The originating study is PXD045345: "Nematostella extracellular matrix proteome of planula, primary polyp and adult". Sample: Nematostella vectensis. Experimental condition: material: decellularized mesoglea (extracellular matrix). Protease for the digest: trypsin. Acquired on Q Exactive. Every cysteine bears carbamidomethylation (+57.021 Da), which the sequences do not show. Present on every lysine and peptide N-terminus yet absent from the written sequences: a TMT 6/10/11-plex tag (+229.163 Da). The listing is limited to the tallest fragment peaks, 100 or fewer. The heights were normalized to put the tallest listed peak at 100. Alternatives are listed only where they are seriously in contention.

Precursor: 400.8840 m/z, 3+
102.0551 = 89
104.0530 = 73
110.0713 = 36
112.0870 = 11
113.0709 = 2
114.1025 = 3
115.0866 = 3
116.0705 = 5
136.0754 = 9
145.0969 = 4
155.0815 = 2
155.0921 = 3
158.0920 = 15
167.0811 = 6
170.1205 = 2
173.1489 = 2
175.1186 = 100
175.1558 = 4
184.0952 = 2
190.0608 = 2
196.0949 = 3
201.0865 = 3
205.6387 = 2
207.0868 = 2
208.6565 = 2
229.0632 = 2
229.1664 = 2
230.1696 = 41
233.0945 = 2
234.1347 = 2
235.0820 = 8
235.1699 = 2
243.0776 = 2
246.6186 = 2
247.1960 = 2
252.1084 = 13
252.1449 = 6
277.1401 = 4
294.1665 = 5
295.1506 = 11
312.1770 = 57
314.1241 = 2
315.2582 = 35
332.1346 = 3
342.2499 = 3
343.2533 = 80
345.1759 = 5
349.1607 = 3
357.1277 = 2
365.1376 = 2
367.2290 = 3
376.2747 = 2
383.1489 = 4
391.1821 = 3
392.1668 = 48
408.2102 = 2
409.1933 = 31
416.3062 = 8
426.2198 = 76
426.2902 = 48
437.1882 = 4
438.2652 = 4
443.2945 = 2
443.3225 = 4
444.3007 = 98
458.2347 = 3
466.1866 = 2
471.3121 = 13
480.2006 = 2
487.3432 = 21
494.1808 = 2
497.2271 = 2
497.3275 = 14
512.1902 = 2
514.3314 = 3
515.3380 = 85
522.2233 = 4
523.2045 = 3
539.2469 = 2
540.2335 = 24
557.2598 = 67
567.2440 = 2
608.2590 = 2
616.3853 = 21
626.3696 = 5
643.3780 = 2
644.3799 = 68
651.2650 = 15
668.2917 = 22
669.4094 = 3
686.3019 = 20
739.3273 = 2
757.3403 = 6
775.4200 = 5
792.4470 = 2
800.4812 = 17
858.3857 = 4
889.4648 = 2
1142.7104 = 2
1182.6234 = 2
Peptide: ITAEMNHR (0.99)
Elemental formula: C47[13C]4H86N15[15N]O15S | Intensity explained: 82% | Backbone bonds with an ion: 7 of 7 | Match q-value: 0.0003 | Order not shown by the fragments: none
Assigned peaks:
102.0551 → imm. E
104.0530 → imm. M
110.0713 → imm. H
112.0870 → imm. R-NH3
158.0920 → y1-NH3
175.1186 → y1
201.0865 → internal AE
230.1696 → intact tag
252.1084 → internal NH
294.1665 → y2-H2O
295.1506 → y2-NH3
312.1770 → y2
315.2582 → a1
343.2533 → b1
383.1489 → internal MNH
408.2102 → y3-H2O
409.1933 → y3-NH3
416.3062 → a2
426.2198 → y3
426.2902 → b2-H2O
444.3007 → b2
487.3432 → a3
497.3275 → b3-H2O
512.1902 → internal EMNH
515.3380 → b3
539.2469 → y4-H2O
540.2335 → y4-NH3
557.2598 → y4
616.3853 → a4
626.3696 → b4-H2O
644.3799 → b4
668.2917 → y5-H2O
686.3019 → y5
739.3273 → y6-H2O
757.3403 → y6
775.4200 → b5
858.3857 → y7
889.4648 → b6